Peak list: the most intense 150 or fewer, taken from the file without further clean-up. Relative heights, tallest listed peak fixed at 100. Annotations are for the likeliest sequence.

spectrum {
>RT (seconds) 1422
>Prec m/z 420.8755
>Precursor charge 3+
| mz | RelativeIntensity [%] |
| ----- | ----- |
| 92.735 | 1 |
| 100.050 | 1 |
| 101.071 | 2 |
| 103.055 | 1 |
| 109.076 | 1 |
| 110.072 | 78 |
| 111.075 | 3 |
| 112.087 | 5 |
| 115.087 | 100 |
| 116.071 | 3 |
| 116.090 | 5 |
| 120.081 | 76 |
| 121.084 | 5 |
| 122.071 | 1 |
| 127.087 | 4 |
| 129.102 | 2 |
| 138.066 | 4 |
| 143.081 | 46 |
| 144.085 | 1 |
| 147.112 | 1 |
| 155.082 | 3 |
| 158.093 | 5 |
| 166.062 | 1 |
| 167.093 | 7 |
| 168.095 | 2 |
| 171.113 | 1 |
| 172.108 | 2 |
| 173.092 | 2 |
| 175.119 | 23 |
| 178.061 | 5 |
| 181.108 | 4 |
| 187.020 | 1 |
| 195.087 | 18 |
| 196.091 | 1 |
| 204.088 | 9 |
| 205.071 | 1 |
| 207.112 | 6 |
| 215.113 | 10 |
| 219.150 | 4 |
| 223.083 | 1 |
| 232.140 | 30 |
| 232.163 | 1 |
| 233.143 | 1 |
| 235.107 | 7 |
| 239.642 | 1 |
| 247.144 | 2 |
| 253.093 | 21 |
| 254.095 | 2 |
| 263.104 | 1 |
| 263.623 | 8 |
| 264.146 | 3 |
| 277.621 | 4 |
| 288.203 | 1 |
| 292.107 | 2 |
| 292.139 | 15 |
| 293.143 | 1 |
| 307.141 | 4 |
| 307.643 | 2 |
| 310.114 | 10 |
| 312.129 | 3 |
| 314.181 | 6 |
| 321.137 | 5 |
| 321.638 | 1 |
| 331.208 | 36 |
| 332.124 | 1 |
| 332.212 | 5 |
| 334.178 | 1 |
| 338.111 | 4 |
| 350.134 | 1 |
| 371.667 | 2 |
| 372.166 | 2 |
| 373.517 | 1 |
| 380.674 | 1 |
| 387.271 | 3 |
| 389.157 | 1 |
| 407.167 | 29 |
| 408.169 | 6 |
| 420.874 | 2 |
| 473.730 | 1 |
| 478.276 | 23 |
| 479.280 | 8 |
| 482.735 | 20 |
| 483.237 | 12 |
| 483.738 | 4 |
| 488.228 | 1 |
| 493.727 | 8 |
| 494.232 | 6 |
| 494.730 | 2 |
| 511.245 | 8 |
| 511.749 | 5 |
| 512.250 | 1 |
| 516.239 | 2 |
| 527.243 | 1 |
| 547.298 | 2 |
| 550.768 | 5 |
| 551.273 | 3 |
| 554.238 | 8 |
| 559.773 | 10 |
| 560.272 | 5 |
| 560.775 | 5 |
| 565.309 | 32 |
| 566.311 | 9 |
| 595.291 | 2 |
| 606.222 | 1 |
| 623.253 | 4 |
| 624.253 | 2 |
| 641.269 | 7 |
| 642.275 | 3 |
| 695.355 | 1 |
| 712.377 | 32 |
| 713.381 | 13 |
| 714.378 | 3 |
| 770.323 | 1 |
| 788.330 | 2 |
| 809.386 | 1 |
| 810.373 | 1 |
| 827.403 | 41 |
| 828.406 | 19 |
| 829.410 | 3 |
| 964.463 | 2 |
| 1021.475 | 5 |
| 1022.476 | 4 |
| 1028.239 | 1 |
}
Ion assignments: 175.12 (y1); 232.14 (y2); 331.21 (y3); 478.28 (y4); 239.64 (y4^2); 565.31 (y5); 712.38 (y6); 827.40 (y7); 964.46 (y8); 482.74 (y8^2); 1021.48 (y9); 511.25 (y9^2); 559.77 (y10^2); 373.52 (y10^3); 595.29 (y11^2); 143.08 (b2); 158.09 (y1-NH3); 215.11 (y2-NH3); 314.18 (y3-NH3); 547.30 (y5-H2O); 695.36 (y6-NH3); 809.39 (y7-H2O); 810.37 (y7-NH3); 473.73 (y8-H2O^2); 550.77 (y10-H2O^2); 115.09 (a2); 420.87 (p^3); 127.09 (internal PG-CO); 155.08 (internal PG); 167.09 (internal GH-CO); 195.09 (internal GH); 207.11 (internal FS-CO); 219.15 (internal FV-CO); 235.11 (internal FS); 247.14 (internal FV); 253.09 (internal HD); 263.10 (internal DF); 292.14 (internal PGH); 310.11 (internal GHD); 332.12 (internal DFS-H2O); 334.18 (internal SFV); 350.13 (internal DFS); 407.17 (internal PGHD); 554.24 (internal PGHDF); 641.27 (internal PGHDFS); 110.07 (immonium H); 112.09 (immonium R-NH3); 120.08 (immonium F); 111.08 (immonium H isotope); 116.09 (a2 isotope); 121.08 (immonium F isotope); 144.09 (b2 isotope); 168.10 (internal GH-CO isotope); 196.09 (internal GH isotope); 233.14 (y2 isotope); 254.10 (internal HD isotope); 293.14 (internal PGH isotope); 332.21 (y3 isotope); 408.17 (internal PGHD isotope); 479.28 (y4 isotope); 483.24 (y8^2 isotope); 483.74 (y8^2 2nd isotope); 511.75 (y9^2 isotope); 512.25 (y9^2 2nd isotope); 551.27 (y10-H2O^2 isotope); 560.27 (y10^2 isotope); 560.78 (y10^2 2nd isotope); 566.31 (y5 isotope); 642.28 (internal PGHDFS isotope); 713.38 (y6 isotope); 714.38 (y6 2nd isotope); 828.41 (y7 isotope); 829.41 (y7 2nd isotope); 1022.48 (y9 isotope)
Possible identities:
1) AAPGHDFSFVGR (0.99)
PTMs: none
Molecular formula: C57H81N17O16
Theoretical neutral mass: 1259.6047 Da
Precursor error: -0.0 ppm
Share of listed intensity explained: 88%
Bonds covered: 11 of 11
Precursor neutral mass: 1259.605 Da
Order taken from the database: none

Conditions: The protease here was trypsin. Run on Q Exactive.